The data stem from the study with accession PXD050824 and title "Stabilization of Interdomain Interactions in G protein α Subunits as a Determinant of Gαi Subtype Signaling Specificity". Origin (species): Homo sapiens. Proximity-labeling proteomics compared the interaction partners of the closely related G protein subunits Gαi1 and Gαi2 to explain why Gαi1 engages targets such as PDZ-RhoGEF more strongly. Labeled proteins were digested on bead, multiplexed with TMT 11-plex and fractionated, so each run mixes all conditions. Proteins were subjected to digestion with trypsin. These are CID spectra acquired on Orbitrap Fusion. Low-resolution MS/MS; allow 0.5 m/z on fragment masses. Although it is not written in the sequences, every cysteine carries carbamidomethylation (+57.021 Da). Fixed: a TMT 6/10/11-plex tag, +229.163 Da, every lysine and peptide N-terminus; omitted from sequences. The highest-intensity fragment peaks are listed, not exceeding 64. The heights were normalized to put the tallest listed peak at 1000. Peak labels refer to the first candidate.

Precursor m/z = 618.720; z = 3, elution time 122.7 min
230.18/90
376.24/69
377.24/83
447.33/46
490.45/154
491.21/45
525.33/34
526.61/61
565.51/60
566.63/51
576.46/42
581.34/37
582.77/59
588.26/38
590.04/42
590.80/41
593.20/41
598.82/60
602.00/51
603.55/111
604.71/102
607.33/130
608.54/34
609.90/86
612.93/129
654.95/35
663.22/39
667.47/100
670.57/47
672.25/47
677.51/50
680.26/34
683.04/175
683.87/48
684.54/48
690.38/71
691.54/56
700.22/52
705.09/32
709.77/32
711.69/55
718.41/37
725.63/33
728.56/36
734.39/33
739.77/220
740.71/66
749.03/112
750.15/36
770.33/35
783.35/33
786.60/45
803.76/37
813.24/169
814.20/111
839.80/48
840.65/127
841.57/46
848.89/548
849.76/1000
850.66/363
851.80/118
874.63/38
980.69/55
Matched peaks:
376.24: y1 +K
980.69: y4 +SCK
683.04: y8++
377.24: b1 +F
490.45: b2 +I
603.55: b3 +L
690.38: b4 +S
874.63: b6 +LA
739.77: y9++ or b9++
612.93: precursor-H2O+++
Best hit: FILSLASCKK [confident, 99%]
Chemical formula: C77[13C]12H151N16[15N]3O20S
Calculated monoisotopic mass: 1853.1417 Da
Backbone bonds with an ion: 6 of 9
Source protein: RNA cytidine acetyltransferase (NAT10, Q9H0A0)
Protein positions: 187-196
Taxon: Homo sapiens
Precursor neutral mass: 1853.138 Da